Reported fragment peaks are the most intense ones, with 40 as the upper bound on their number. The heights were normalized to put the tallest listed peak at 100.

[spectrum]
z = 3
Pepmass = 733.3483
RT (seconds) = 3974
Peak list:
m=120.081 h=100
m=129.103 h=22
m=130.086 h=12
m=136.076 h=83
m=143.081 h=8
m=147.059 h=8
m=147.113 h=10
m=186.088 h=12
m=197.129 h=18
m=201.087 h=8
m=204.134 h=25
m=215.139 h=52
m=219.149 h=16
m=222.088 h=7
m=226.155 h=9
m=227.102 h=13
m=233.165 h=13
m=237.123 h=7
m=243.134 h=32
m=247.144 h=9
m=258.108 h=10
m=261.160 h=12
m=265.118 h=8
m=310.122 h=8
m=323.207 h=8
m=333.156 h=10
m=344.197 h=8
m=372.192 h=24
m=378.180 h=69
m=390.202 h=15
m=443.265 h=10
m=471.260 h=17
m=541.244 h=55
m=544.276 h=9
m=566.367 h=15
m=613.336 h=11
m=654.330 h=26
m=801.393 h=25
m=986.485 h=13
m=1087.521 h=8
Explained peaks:
* 147.113 = y1 +K
* 204.134 = y2 +G
* 378.180 = y3 +C(pam)
* 541.244 = y4 +Y
* 654.330 = y5 +L
* 801.393 = y6 +F
* 986.485 = y8 +GQ
* 1087.521 = y9 +T
* 243.134 = b2 +EL
* 390.202 = b3 +F
* 129.103 = y1-H2O
* 130.086 = y1-NH3
* 372.192 = b3-H2O
* 471.260 = b4-H2O
* 613.336 = b6-H2O
* 215.139 = a2
* 143.081 = internal-AA
* 186.088 = internal-GQ
* 201.087 = internal-AE
* 219.149 = internal-FV-CO
* 233.165 = internal-LF-CO
* 237.123 = internal-YT-CO
* 247.144 = internal-FV
* 258.108 = internal-AEG
* 261.160 = internal-LF
* 265.118 = internal-YT
* 333.156 = internal-GQF
* 120.081 = Imm-F
* 136.076 = Imm-Y
Peptide: ELFVAAEGMYTGQFLYC(pam)GK 90%
Modified residues: propionamide on C17; Theoretical neutral mass: 2197.0224 Da; Mass error: +0.3 ppm; Neutral mass: 2197.023 Da; Order not shown by the fragments: E1-L2, V4-Y10, G12-Q13

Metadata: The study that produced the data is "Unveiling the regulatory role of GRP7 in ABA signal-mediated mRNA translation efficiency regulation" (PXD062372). The sample derives from Arabidopsis thaliana. Experimental condition: material: seedlings, 3 days old; strain: Col-0; genotype: pACTIN2::FLAG-eL18y transgenic; extract: anti-FLAG immunoprecipitate; method: in-gel digest, nanoLC-MS/MS Q Exactive. Proteins were subjected to digestion with trypsin. Fragmented by HCD.